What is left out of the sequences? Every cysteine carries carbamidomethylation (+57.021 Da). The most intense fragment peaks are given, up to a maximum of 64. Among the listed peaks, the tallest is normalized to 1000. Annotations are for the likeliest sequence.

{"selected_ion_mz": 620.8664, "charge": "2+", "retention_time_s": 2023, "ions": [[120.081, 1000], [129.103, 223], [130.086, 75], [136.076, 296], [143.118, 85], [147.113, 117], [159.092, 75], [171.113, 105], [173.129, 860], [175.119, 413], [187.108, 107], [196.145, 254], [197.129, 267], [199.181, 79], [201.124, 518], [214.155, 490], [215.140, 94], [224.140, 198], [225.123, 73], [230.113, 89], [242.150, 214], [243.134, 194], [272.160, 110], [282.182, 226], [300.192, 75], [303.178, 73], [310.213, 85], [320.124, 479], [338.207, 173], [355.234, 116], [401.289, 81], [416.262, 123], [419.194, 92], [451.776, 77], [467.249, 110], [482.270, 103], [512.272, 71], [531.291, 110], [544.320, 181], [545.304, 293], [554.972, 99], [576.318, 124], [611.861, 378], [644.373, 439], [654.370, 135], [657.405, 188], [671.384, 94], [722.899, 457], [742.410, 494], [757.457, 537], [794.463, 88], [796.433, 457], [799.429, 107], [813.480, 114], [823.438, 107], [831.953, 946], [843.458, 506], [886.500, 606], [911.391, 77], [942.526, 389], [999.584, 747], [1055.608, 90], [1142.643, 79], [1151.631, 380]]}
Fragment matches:
y8 999.58
y7 886.50
y6 757.46
a2 214.16
y5 644.37
y1 175.12
precursor-H2O^2 611.86
y4 545.30
b2 242.15
b2-H2O 224.14
b3-NH3 338.21
y3 416.26
b3 355.23
b4-NH3 467.25
b2-NH3 225.12
y2 303.18
Leading candidate: QLLELVELQR
Match confidence: near certain
Not ruled out: none close
Mods: none
Calculated mass: 1239.7187 Da
Matched intensity: 31%
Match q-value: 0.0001
Taxon: Homo sapiens
Neutral mass: 1239.718 Da
Stretches of unproven order: Q1-L2
Further peaks fit a co-eluting peptide: SLAFHRPPYHLLQQR/3 at m/z 621.67, with b2 201.12, b3 272.16, y4 544.32, y5 657.41, y6 794.46, y9 1151.63

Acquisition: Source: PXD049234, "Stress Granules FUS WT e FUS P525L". The sample analysed here came from Homo sapiens. The sample: material: stress granule immunoprecipitate; genotype: FUS wild type; treatment: anti-GFP pull-down (GFP-G3BP1); stress: sodium arsenite 0.5 mM. Digestion of the proteins employed trypsin. The mass spectrometer used was Orbitrap Exploris 480, with HCD as the fragmentation method.